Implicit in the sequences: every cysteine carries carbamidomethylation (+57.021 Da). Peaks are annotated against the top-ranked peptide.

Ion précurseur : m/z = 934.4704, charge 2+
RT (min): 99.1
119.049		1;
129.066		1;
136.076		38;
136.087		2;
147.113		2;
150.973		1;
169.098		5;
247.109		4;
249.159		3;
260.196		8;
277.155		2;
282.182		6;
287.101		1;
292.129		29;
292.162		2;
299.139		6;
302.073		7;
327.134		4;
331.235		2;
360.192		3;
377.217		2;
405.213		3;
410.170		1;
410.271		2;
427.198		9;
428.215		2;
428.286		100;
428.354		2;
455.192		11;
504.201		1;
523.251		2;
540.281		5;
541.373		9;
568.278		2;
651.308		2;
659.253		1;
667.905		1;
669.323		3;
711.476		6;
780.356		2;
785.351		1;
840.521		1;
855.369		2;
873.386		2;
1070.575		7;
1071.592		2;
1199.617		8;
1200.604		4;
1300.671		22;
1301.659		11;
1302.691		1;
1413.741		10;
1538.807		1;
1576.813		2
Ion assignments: 147.11 y1+ +K; 260.20 y2+ +L; 331.24 y3+ +A; 428.29 y4+ +P; 541.37 y5+ +I; 711.48 y7+ +GL; 840.52 y8+ +E; 1070.58 y10+ +DD; 1199.62 y11+ +E; 1300.67 y12+ +T; 1413.74 y13+ +L; 1576.81 y14+ +Y; 129.07 b2+ +GA; 292.13 b3+ +Y; 455.19 b4+ +Y; 568.28 b5+ +L; 669.32 b6+ +T; 651.31 b6-H2O+; 780.36 b7-H2O+; 427.20 a4+; 540.28 a5+; 169.10 int. PA; 249.16 int. YL-CO; 277.16 int. YL; 282.18 int. IPA; 299.14 int. YY-CO; 327.13 int. YY; 136.08 immonium Y
First choice: GAYYLTEDDEGLIPALK (0.99)
Bonds covered: 13 of 16
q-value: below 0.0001
From protein: Ribokinase (rbsK, A0A3S6QQB2)
Precursor neutral mass: 1866.926 Da
Order taken from the database: G1-A2, G11-L12

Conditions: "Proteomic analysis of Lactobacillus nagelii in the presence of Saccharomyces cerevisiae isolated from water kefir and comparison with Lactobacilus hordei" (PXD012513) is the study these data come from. Recorded for this sample: organism: Liquorilactobacillus hordei; strain: TMW 1.1822; material: whole culture cells; treatment: none (single culture); time: 10 hour; medium: water kefir medium. Digested with trypsin. Note that the data were acquired on Q Exactive HF with HCD fragmentation.